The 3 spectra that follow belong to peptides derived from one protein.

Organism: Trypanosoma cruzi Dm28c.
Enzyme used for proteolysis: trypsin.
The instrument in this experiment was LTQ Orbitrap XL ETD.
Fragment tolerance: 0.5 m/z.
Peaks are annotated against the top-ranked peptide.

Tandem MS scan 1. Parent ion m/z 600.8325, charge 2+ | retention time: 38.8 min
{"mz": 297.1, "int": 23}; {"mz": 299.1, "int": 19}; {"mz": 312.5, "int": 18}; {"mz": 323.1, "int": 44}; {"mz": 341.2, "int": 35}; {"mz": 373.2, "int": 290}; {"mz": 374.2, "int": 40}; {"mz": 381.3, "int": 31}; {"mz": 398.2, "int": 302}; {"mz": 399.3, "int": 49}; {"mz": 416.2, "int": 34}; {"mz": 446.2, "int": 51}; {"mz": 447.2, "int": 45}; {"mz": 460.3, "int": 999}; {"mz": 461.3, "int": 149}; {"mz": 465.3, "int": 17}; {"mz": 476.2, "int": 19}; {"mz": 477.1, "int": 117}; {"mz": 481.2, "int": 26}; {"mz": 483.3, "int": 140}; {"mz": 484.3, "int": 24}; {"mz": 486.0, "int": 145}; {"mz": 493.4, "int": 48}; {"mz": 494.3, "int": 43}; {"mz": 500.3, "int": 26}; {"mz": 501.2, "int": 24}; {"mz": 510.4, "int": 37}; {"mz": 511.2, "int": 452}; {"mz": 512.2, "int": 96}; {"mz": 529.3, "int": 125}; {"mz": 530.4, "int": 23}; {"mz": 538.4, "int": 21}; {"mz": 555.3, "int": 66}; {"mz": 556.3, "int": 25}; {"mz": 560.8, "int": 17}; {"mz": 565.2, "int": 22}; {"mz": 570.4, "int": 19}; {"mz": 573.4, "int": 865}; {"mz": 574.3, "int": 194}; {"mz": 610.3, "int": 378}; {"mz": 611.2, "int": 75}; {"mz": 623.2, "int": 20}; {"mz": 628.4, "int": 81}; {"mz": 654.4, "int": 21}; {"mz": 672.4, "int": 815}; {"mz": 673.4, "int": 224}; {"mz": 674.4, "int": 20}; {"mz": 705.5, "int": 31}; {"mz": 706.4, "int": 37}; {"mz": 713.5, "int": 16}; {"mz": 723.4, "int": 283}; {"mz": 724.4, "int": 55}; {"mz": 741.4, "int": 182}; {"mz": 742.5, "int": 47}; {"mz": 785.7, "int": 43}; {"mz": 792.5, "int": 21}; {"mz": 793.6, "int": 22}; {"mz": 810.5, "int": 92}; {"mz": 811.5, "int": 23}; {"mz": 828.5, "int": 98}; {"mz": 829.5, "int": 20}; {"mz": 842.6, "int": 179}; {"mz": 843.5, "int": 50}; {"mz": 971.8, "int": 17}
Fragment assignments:
ion	m/z
b3-H2O	341.2
y3	373.2
y3 13C	374.2
b4-H2O	398.2
b4	416.2
y4	460.3
y4 13C	461.3
y9(2+)	486.0
b5-H2O	511.2
b5	529.3
b5 13C	530.4
y5-H2O	555.3
y5	573.4
y5 13C	574.3
b6-H2O	610.3
b6-H2O 13C	611.2
b6	628.4
y6-H2O	654.4
y6	672.4
y6 13C	673.4
b7-H2O	723.4
b7	741.4
b7 13C	742.5
y7	785.7
b8-H2O	810.5
b8	828.5
b8 13C	829.5
y8	842.6
y8 13C	843.5
Assignment: ETQGLVLSPTR, confident

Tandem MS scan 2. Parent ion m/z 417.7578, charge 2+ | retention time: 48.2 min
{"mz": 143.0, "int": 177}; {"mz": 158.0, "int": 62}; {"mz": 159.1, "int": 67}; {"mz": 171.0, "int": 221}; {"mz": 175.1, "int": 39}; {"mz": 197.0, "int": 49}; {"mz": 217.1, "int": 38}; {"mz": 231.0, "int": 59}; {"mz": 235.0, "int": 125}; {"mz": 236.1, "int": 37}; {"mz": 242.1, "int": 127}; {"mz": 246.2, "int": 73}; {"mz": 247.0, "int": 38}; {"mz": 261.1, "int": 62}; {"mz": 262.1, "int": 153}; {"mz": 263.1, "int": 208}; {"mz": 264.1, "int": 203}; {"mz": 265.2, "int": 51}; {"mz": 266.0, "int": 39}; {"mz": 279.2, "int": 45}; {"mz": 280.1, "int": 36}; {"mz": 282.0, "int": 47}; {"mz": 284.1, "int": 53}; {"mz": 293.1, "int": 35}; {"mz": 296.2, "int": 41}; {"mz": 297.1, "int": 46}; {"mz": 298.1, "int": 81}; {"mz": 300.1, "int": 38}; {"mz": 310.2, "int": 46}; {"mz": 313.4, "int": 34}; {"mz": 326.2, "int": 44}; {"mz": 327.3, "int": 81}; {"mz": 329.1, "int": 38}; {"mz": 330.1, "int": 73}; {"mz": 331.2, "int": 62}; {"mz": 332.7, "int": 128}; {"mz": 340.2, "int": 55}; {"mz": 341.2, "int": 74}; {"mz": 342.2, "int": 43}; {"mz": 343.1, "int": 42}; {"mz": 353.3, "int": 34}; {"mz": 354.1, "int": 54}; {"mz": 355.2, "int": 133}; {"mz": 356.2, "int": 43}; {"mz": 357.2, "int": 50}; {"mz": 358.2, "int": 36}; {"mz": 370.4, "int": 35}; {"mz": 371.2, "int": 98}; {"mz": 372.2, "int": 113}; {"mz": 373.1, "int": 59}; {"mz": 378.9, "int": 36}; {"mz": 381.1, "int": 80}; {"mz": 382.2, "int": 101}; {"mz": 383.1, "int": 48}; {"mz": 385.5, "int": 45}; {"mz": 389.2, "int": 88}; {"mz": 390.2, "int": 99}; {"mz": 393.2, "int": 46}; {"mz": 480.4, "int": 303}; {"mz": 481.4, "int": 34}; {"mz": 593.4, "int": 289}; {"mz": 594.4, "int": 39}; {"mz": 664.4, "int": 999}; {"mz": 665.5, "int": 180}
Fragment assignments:
ion	m/z
a2	143.0
b2	171.0
b3	242.1
y2	246.2
a4	327.3
y6(2+)	332.7
b4	355.2
b4 13C	356.2
y7(2+)	389.2
y3	393.2
y4	480.4
y4 13C	481.4
y5	593.4
y5 13C	594.4
y6	664.4
y6 13C	665.5
Assignment: GLAISFVK, confident

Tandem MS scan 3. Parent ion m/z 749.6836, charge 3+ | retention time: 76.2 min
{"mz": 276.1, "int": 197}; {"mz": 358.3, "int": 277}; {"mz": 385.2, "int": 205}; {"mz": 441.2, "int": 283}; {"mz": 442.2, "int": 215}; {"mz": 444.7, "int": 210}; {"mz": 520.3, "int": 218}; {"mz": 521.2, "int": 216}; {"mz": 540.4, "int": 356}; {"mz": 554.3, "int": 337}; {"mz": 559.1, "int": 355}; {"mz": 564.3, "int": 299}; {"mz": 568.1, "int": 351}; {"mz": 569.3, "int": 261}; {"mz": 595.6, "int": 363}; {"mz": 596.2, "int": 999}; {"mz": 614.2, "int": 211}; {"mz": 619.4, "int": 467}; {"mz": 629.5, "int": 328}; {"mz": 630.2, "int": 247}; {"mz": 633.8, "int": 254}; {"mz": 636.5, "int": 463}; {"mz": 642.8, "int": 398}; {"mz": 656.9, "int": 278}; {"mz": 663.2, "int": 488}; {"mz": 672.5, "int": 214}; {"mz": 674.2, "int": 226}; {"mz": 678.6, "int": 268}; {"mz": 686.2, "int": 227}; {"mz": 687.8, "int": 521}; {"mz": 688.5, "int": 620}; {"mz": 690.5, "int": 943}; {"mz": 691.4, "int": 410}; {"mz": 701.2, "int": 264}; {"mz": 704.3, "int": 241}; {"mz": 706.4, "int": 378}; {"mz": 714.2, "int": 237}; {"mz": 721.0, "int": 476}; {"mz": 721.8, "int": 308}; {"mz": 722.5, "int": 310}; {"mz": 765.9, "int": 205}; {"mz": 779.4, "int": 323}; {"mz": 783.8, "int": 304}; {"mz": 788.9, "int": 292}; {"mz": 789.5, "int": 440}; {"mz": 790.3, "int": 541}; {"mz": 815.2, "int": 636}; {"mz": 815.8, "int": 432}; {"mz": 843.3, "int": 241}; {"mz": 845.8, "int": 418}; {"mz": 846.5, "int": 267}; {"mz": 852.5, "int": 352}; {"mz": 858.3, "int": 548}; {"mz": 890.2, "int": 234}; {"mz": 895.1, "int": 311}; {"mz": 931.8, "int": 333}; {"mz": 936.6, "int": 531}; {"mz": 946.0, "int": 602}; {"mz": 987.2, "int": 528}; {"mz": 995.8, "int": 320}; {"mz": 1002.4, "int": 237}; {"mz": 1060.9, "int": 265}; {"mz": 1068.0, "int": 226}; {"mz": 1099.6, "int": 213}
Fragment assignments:
ion	m/z
y2	276.1
b3	358.3
b4-H2O	441.2
y4	520.3
y10(2+)	614.2
y5	619.4
y6-H2O	672.5
y11(2+)	687.8
y6	690.5
y6 13C	691.4
b13(2+)	779.4
y7	789.5
b14(2+)	815.2
y14(2+)	845.8
y15(2+)	895.1
y8	936.6
y9	1099.6
Assignment: DEITVDSIM[Oxidation]QYFVAVDEEK, confident

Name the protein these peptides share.
Probable eukaryotic initiation factor 4A (TCDM_08391, V5ASE8).

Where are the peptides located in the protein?
ETQGLVLSPTR (91-101), DEITVDSIMQYFVAVDEEK (228-246), GLAISFVK (359-366).

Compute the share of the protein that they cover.
Residues covered: 38; residues in the protein: 395; coverage: 10%.